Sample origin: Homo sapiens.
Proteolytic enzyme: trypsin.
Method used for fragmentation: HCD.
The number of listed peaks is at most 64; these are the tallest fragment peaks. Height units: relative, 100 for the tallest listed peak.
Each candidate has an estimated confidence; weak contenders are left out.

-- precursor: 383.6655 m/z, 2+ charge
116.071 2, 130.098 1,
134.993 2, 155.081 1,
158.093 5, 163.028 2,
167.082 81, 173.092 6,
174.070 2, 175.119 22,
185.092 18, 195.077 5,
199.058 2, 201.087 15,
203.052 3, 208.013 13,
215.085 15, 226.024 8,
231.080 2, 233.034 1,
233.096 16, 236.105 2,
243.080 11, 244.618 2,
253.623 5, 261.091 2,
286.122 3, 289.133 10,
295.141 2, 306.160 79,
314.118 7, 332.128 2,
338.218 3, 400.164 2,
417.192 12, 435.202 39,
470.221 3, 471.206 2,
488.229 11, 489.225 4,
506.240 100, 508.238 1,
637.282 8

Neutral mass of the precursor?
Evaluating 2 × (m/z − 1.00728) gives 765.316 Da.

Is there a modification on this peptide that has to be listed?
None.

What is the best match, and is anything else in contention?
1) EMAEMR - confident, 99%

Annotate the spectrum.
  158.093 y1-NH3
  173.092 int(AE-CO)
  175.119 y1
  201.087 int(AE)
  233.096 a2
  243.080 b2-H2O
  244.618 y4-H2O++
  253.623 y4++
  261.091 b2
  289.133 y2-NH3
  306.160 y2
  314.118 b3-H2O
  332.128 b3
  417.192 y3-H2O
  435.202 y3
  488.229 y4-H2O
  506.240 y4
  637.282 y5

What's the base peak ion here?
Ion y4 is the peak at m/z 506.240: the last 4 residues (AEMR), charge 1+.